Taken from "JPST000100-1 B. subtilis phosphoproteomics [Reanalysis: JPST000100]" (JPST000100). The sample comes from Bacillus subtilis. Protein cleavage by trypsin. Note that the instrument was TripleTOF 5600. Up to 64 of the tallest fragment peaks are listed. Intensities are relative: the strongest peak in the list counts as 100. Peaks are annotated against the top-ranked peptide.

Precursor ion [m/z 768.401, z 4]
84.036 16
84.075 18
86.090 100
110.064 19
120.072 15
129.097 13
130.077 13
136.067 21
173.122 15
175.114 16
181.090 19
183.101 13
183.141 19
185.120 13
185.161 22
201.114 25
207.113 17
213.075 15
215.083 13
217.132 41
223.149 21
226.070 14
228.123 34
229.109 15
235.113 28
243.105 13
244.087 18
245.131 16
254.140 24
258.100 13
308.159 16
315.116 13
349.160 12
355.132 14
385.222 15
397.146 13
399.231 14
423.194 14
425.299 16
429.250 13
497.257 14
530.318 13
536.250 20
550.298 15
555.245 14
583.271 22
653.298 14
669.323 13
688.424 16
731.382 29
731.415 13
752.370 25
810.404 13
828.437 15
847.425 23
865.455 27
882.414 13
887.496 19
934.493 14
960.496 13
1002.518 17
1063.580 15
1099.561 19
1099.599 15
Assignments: 865.455 = y8, 752.370 = y7, 847.425 = y8-H2O, 583.271 = b5-H2O, 1099.561 = y10, 1002.518 = y9, 385.222 = y4-H2O, 810.404 = b7-H2O
Peptide candidates:
1) ETIQENLSNSLMLVTALNPHIGYENAAK, 0.60